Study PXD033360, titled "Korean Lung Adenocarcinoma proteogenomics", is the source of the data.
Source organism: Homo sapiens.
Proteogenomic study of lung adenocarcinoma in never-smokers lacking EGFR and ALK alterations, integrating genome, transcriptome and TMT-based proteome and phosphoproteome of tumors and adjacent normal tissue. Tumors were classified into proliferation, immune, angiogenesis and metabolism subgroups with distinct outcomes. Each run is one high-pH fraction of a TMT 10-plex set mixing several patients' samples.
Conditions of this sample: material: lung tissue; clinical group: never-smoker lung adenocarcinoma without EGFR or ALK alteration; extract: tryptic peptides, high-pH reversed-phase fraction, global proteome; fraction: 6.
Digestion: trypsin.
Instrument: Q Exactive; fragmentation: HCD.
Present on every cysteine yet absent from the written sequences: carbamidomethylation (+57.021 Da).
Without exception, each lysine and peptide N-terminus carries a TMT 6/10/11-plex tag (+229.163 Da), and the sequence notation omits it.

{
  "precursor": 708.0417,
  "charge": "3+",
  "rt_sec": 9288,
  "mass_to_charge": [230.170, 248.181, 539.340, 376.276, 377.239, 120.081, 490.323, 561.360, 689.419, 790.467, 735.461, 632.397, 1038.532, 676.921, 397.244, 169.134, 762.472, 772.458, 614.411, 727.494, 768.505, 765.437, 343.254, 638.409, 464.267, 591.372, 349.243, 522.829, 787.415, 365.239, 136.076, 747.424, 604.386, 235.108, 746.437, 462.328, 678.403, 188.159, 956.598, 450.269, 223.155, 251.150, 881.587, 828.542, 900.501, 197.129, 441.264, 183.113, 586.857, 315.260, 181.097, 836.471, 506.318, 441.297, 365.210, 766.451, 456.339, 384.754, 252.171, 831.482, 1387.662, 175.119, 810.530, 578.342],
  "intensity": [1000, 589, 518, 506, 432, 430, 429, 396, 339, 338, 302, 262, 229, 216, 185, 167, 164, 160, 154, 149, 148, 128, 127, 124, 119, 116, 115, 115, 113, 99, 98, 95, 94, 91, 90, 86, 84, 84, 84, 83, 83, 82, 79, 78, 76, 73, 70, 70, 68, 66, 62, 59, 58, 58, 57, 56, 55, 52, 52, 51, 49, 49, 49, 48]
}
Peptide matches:
1. FITSSASDFSDPVYK (prob. 99%)
Bonds covered: 11 of 14; Neutral mass: 2121.103 Da; Order not fixed by the main ion series: S7-D8, F9-D11
Marked peaks: whole tag at 230.17, y(2)+ at 539.34, y(1)+ at 376.28, b(1)+ at 377.24, Imm-F at 120.08, b(2)+ at 490.32, y(4)+ at 735.46, b(8)+ at 1038.53, b(5)+ at 765.44, y(3)+ at 638.41, b(3)+ at 591.37, a(1)+ at 349.24, Imm-Y at 136.08, b(5)-H2O+ at 747.42, a(2)+ at 462.33, b(4)+ at 678.40, b(6)+ at 836.47, b(11)+ at 1387.66